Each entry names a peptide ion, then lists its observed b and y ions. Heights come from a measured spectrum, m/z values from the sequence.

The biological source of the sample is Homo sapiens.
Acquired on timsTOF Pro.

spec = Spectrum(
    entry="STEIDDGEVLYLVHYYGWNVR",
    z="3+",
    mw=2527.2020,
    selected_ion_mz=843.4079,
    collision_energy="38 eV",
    mz_array=[318.130, 794.394, 957.458, 1094.517, 1106.047, 1170.568, 1193.585],
    intensity_array=[82, 100, 44, 56, 100, 12, 54],
    ion=["b3", "y6", "y7", "y8", "y18++", "y19++", "y9"]
)

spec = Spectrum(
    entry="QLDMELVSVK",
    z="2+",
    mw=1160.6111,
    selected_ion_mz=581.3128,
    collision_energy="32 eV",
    mz_array=[246.181, 333.213, 432.282, 545.366, 617.260, 674.408, 730.344, 805.449, 920.476, 1033.560],
    intensity_array=[29, 52, 56, 100, 34, 51, 35, 32, 45, 17],
    ion=["y2", "y3", "y4", "y5", "b5", "y6", "b6", "y7", "y8", "y9"]
)

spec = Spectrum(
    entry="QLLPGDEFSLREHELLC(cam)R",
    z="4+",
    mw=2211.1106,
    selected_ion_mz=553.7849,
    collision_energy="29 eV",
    mz_array=[335.150, 448.234, 556.785, 561.318, 613.327, 628.835, 656.843, 690.360, 730.377, 794.899, 826.407, 827.419, 852.412, 880.923, 929.449],
    intensity_array=[94, 56, 64, 42, 75, 26, 93, 65, 86, 48, 8, 100, 22, 53, 86],
    ion=["y2", "y3", "y8++", "y4", "y9++", "b11++", "y10++", "y5", "y11++", "y12++", "b14++", "y6", "y13++", "y14++", "y15++"]
)

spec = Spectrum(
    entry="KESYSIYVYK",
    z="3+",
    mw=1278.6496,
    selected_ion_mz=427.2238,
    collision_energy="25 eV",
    mz_array=[254.624, 258.145, 298.140, 310.176, 345.177, 409.245, 468.247, 508.240, 567.279, 572.308, 595.272, 685.392, 708.356, 772.424, 871.420],
    intensity_array=[19, 15, 25, 27, 41, 92, 4, 41, 12, 100, 53, 32, 18, 18, 18],
    ion=["b4++", "b2", "b5++", "y2", "b3", "y3", "y7++", "b4", "b9++", "y4", "b5", "y5", "b6", "y6", "b7"]
)

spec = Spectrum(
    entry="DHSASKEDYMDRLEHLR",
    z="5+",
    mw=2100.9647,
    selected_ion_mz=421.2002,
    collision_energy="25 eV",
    mz_array=[253.093, 340.125, 411.162, 412.248, 498.194, 535.282, 616.814, 667.389, 674.327, 738.849],
    intensity_array=[33, 77, 35, 47, 21, 100, 44, 27, 42, 13],
    ion=["b2", "b3", "b4", "y6++", "b5", "y8++", "y9++", "y5", "y10++", "y11++"]
)

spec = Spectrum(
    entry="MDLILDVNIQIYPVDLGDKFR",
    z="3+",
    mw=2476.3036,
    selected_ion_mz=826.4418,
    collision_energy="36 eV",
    mz_array=[247.075, 322.187, 360.159, 425.725, 450.282, 473.243, 523.785, 565.309, 586.327, 605.317, 622.331, 701.354, 725.888, 735.415, 782.430, 800.422, 839.452, 850.442, 888.986, 914.465, 946.499, 1003.041, 1046.563, 1059.583, 1173.639, 1209.626, 1322.710],
    intensity_array=[53, 13, 40, 27, 16, 11, 49, 23, 12, 54, 25, 27, 76, 24, 26, 17, 42, 34, 21, 16, 37, 100, 13, 32, 23, 14, 11],
    ion=["b2", "y2", "b3", "y7++", "y3", "b4", "y9++", "y4", "b5", "y10++", "y5", "b6", "y12++", "y6", "y13++", "b7", "y14++", "y7", "y15++", "b8", "y16++", "y17++", "y9", "y18++", "y20++", "y10", "y11"]
)

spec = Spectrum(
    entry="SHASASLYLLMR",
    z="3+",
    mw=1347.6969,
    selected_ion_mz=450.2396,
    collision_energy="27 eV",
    mz_array=[225.098, 296.135, 306.159, 383.167, 409.196, 419.243, 454.204, 532.328, 541.237, 654.321, 695.391, 895.507],
    intensity_array=[23, 45, 31, 30, 10, 100, 32, 86, 30, 51, 35, 10],
    ion=["b2", "b3", "y2", "b4", "b8++", "y3", "b5", "y4", "b6", "b7", "y5", "y7"]
)

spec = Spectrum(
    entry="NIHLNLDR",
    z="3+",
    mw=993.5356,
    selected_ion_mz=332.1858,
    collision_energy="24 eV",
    mz_array=[290.146, 365.193, 384.212, 403.230, 517.273, 630.357, 767.416],
    intensity_array=[73, 18, 100, 77, 44, 60, 44],
    ion=["y2", "b3", "y6++", "y3", "y4", "y5", "y6"]
)

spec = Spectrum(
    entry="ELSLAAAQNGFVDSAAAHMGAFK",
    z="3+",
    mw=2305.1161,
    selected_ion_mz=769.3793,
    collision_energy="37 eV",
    mz_array=[294.181, 330.166, 365.218, 422.240, 443.250, 514.287, 553.258, 553.280, 585.324, 656.361, 676.327, 690.339, 704.838, 761.376, 761.859, 825.888, 832.413, 861.407, 896.925, 898.463, 903.451, 932.444, 971.460, 990.483, 1032.502, 1105.510, 1204.578, 1351.646, 1408.668],
    intensity_array=[51, 51, 54, 100, 25, 57, 95, 30, 30, 13, 36, 29, 62, 44, 39, 74, 42, 48, 75, 18, 9, 58, 26, 49, 35, 70, 17, 24, 5],
    ion=["y2", "b3", "y3", "y4", "b4", "b5", "y11++", "y5", "b6", "b7", "y13++", "y6", "y14++", "y7", "y15++", "y16++", "y8", "y17++", "y18++", "b9", "y9", "y19++", "b20++", "y10", "y21++", "y11", "y12", "y13", "y14"]
)

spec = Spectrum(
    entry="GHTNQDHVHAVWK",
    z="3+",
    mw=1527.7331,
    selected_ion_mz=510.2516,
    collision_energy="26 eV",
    mz_array=[296.135, 320.682, 333.192, 395.665, 410.178, 445.199, 496.259, 503.298, 513.729, 538.237, 549.247, 560.288, 598.781, 617.310, 640.357, 653.264, 667.834, 691.821, 739.425, 790.323, 889.391, 991.511, 1026.450],
    intensity_array=[31, 60, 63, 33, 39, 43, 19, 47, 100, 26, 47, 41, 61, 30, 29, 43, 69, 33, 24, 17, 24, 10, 10],
    ion=["b3", "y5++", "y2", "b7++", "b4", "b8++", "y8++", "y4", "b9++", "b5", "b10++", "y9++", "b11++", "y10++", "y5", "b6", "y11++", "b12++", "y6", "b7", "b8", "y8", "b9"]
)

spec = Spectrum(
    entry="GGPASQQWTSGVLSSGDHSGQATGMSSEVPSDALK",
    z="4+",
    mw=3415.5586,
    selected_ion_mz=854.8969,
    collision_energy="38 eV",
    mz_array=[212.103, 283.140, 331.234, 365.211, 446.261, 473.248, 498.231, 533.293, 626.289, 630.346, 661.319, 729.414, 812.369, 858.457, 901.423, 913.416, 945.489, 958.936, 1012.956, 1032.521, 1057.470, 1131.021, 1156.538, 1193.030, 1220.583, 1344.583],
    intensity_array=[31, 20, 27, 41, 31, 21, 19, 34, 18, 100, 20, 13, 28, 21, 7, 27, 8, 18, 49, 29, 19, 29, 11, 38, 12, 13],
    ion=["b3", "b4", "y3", "y7++", "y4", "y9++", "b6", "y5", "b7", "y6", "y13++", "y7", "b8", "y8", "y18++", "b9", "y9", "y19++", "b21++", "y10", "b11", "y23++", "b12", "b25++", "y12", "b28++"]
)